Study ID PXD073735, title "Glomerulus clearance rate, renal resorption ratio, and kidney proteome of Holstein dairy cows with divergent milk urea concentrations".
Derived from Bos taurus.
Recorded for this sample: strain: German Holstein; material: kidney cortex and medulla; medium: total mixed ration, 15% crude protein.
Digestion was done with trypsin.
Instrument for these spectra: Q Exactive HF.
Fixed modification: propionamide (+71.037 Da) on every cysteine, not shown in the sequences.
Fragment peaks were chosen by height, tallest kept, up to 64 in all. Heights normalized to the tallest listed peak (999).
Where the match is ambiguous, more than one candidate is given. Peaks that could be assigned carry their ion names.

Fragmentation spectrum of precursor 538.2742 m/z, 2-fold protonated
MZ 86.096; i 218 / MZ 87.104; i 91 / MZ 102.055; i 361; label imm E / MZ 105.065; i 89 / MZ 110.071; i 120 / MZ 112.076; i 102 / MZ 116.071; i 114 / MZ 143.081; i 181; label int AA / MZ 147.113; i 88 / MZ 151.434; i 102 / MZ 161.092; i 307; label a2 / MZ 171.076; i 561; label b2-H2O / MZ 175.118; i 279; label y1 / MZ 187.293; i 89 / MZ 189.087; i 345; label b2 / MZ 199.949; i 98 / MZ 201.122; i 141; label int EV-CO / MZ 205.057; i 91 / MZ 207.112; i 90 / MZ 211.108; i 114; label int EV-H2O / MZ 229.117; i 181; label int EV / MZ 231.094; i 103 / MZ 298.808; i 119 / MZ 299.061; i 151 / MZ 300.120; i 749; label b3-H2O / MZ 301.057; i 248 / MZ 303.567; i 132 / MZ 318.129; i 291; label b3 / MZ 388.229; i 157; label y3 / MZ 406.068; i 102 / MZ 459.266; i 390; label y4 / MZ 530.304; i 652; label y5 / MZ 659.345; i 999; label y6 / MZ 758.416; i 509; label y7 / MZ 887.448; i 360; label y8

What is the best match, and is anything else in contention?
STEVEAAVNR (confident)

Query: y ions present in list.
y1, y3, y4, y5, y6, y7 and y8.